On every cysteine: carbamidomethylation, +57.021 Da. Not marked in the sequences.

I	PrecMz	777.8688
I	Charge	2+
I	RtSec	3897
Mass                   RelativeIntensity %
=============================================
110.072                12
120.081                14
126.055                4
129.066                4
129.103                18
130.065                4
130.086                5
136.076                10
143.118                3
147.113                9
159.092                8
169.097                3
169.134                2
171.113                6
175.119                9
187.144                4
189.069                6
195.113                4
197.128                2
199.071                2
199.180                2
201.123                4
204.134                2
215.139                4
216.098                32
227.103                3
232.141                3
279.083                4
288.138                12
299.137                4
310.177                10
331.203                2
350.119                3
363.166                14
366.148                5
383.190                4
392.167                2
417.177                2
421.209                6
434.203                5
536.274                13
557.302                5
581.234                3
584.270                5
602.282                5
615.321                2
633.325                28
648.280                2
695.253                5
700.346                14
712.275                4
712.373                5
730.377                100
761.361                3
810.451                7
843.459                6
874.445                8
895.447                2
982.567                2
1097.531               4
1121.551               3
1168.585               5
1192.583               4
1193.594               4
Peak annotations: y1 at 147.113, y2 at 310.177, y4 at 536.274, y5 at 633.325, y6 at 730.377, y7 at 843.459, y9 at 1121.551, y10 at 1192.583, b2 at 216.098, b3 at 363.166, b4 at 434.203, b5 at 581.234, b6 at 712.275, y1-H2O at 129.103, y1-NH3 at 130.086, y3-H2O at 421.209, y5-H2O at 615.321, y6-H2O at 712.373, b2-NH3 at 199.071, b4-NH3 at 417.177, b6-CH4SO at 648.280, b6-NH3 at 695.253, b7-CH4SO at 761.361, int(PP) at 195.113, int(PE) at 227.103, int(M(+15.99)M) at 279.083, int(AM(+15.99)M) at 350.119, int(FAM(+15.99)) at 366.148, int(M(+15.99)MI) at 392.167, int(PPPEY) at 584.270, imm. F at 120.081, imm. Y at 136.076, y10 isotope at 1193.594
Match: TNFAM(+15.99)MIPPPEYK
Estimated confidence: 60%
Not ruled out: TNFAMM(+15.99)IPPPEYK - 40%
Protein match: Phosphoenolpyruvate carboxykinase [GTP] (pckG, Q1DCV2)
Location: 266-278
Species: Myxococcus xanthus
Precursor neutral mass: 1553.723 Da

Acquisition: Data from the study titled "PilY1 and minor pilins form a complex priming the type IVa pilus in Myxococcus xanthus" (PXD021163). Origin (species): Myxococcus xanthus DK 1622. Sample conditions: strain: DK1622 derivative. The digest was prepared with trypsin. Which instrument? Q Exactive.